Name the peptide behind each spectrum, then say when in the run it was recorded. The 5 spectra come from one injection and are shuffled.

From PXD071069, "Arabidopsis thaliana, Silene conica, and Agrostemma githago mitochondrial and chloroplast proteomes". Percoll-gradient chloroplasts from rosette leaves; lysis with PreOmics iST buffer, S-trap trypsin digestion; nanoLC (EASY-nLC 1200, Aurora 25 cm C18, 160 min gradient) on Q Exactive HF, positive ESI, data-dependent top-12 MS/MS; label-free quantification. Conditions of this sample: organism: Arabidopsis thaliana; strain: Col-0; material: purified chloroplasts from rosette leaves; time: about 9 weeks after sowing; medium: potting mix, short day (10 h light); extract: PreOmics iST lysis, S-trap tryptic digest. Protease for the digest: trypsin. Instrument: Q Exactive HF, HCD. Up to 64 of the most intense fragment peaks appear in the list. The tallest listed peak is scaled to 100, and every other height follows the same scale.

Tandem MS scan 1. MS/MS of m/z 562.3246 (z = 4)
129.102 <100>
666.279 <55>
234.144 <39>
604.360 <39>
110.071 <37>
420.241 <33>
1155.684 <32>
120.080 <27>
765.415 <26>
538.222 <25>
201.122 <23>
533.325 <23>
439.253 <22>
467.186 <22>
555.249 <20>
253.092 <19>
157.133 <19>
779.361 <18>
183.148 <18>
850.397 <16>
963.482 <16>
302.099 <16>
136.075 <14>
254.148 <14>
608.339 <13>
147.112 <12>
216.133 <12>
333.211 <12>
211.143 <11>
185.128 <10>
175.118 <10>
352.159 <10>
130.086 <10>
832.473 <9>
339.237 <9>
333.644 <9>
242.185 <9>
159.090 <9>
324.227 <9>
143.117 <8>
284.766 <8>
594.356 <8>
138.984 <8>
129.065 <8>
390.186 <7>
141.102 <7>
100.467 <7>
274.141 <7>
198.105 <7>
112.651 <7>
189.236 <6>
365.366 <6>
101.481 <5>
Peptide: HDVDAQIALKPLIDLALSVSK, high
Peaks accounted for: y1 +K at 147.11, y2 +S at 234.14, y3 +V at 333.21, y4 +S at 420.24, y5 +L at 533.33, y6 +A at 604.36, y8 +DL at 832.47, y11 +PLI at 1155.68, b2 +HD at 253.09, b3 +V at 352.16, b4 +D at 467.19, b5 +A at 538.22, b6 +Q at 666.28, b6^2 at 333.64, b7 +I at 779.36, b7^2 at 390.19, b8 +A at 850.40, b9 +L at 963.48, b14^2 at 765.42, y1-H2O at 129.10, y1-NH3 at 130.09, y2-H2O at 216.13, int(IA-CO) at 157.13, int(PL-CO) at 183.15, int(IA) at 185.13, int(LS) at 201.12, int(PL) at 211.14, int(LK) at 242.19, int(PLI) at 324.23, int(LKP) at 339.24, int(PLID) at 439.25, immonium H at 110.07
Eluted at 130.2 min

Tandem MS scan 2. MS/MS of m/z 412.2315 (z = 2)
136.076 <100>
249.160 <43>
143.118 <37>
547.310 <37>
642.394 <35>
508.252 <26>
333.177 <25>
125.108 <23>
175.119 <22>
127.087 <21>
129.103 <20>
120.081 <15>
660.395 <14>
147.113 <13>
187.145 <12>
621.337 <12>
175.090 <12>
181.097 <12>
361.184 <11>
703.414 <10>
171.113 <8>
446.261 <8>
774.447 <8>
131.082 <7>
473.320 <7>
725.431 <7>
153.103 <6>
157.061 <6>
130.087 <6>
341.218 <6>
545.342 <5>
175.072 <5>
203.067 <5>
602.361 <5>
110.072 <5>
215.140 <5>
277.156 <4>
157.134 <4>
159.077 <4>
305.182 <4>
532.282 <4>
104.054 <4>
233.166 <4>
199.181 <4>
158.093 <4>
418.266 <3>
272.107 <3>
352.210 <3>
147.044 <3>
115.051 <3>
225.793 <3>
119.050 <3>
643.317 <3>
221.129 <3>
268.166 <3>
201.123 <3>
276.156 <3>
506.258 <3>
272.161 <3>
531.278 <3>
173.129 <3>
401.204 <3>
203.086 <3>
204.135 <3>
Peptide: YLTIGEK, high
Peaks accounted for: y1 +K at 147.11, y2 +E at 276.16, y3 +G at 333.18, y4 +I at 446.26, y5 +T at 547.31, y6 +L at 660.40, b2 +YL at 277.16, y1-H2O at 129.10, y1-NH3 at 130.09, a2 at 249.16, int(IG-CO) at 143.12, int(IG) at 171.11, int(LT-CO) at 187.15, int(LT) at 215.14, int(TIG) at 272.16, int(TIGE) at 401.20, immonium Y at 136.08
Eluted at 35.6 min

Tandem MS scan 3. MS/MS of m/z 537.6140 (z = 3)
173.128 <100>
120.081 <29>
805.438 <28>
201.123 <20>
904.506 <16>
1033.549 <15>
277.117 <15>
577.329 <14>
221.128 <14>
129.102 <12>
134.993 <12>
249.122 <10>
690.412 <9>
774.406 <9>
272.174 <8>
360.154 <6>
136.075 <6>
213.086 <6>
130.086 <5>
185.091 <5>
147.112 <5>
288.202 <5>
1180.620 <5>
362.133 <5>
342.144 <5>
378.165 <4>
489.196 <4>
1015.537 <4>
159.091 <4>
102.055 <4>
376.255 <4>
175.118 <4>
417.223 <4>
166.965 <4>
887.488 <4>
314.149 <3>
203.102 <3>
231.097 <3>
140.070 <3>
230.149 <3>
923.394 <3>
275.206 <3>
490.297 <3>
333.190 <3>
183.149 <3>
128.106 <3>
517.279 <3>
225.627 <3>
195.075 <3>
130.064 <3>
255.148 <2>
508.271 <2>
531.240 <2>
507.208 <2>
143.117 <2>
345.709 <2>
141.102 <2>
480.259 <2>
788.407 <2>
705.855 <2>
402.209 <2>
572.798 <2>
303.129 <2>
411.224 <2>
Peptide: SLETFEVDISNTKK, high
Peaks accounted for: y1 +K at 147.11, y2 +K at 275.21, y3 +T at 376.26, y4 +N at 490.30, y5 +S at 577.33, y6 +I at 690.41, y6^2 at 345.71, y7 +D at 805.44, y8 +V at 904.51, y9 +E at 1033.55, y9^2 at 517.28, y10 +F at 1180.62, y12^2 +ET at 705.86, b2 +SL at 201.12, y1-H2O at 129.10, y1-NH3 at 130.09, y7-NH3 at 788.41, y8-NH3 at 887.49, y9-H2O at 1015.54, y9-H2O^2 at 508.27, a2 at 173.13, int(ET-CO) at 203.10, int(ET-H2O) at 213.09, int(TF-CO) at 221.13, int(TK) at 230.15, int(ET) at 231.10, int(TF) at 249.12, int(FE) at 277.12, int(SNT) at 303.13, int(ETF-H2O) at 360.15, int(ETF) at 378.17, int(ETFE) at 507.21, immonium E at 102.06, immonium F at 120.08
Eluted at 84.2 min

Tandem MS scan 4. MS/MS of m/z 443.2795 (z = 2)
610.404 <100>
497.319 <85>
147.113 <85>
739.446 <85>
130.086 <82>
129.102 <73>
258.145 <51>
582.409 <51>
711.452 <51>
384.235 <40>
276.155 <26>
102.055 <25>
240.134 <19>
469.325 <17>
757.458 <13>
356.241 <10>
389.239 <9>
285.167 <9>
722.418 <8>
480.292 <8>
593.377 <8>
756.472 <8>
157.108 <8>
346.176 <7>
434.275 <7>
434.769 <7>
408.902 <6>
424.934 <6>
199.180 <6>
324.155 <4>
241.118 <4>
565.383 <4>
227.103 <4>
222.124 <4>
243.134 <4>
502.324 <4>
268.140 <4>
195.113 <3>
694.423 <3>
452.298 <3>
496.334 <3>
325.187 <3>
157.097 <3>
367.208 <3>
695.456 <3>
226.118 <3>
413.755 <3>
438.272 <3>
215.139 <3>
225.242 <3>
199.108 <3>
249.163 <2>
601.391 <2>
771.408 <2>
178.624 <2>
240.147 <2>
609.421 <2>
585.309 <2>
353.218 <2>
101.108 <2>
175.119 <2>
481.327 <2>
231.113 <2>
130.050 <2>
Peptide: RQVLLEK, high
Peaks accounted for: y1 +K at 147.11, y2 +E at 276.16, y3 +L at 389.24, y4 +L at 502.32, y5 +V at 601.39, b2 +RQ at 285.17, b3 +V at 384.24, b4 +L at 497.32, b4^2 at 249.16, b5 +L at 610.40, b6 +E at 739.45, y1-H2O at 129.10, y1-NH3 at 130.09, y2-H2O at 258.15, b2-NH3 at 268.14, b3-NH3 at 367.21, b4-NH3 at 480.29, b5-NH3 at 593.38, b6-NH3 at 722.42, a3 at 356.24, a4 at 469.33, a5 at 582.41, a6 at 711.45, prec-H2O^2 at 434.28, prec-NH3^2 at 434.77, int(LE-CO) at 215.14, int(LE) at 243.13, immonium K at 101.11, immonium E at 102.06
Eluted at 21.3 min

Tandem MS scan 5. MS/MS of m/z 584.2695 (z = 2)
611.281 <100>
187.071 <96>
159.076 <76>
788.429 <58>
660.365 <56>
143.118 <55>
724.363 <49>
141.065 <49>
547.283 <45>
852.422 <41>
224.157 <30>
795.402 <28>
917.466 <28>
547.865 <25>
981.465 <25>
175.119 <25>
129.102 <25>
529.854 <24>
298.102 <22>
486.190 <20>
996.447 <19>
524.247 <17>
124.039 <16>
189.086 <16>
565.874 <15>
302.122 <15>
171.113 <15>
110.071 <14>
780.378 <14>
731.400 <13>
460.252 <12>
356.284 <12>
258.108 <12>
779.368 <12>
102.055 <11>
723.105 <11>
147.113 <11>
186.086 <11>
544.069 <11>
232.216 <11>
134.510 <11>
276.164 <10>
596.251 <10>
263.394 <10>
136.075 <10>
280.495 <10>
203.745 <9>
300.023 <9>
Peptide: GEEGALSM(ox)TTR, high
Peaks accounted for: y1 +R at 175.12, y2 +T at 276.16, y4 +M(ox)T at 524.25, y5 +S at 611.28, y6 +L at 724.36, y7 +A at 795.40, y8 +G at 852.42, y9 +E at 981.47, b2 +GE at 187.07, y4-CH4SO at 460.25, y5-CH4SO at 547.28, y6-CH4SO at 660.37, y7-CH4SO at 731.40, y8-CH4SO at 788.43, y9-CH4SO at 917.47, b3-H2O at 298.10, a2 at 159.08, int(EGA) at 258.11, immonium E at 102.06
Eluted at 15.6 min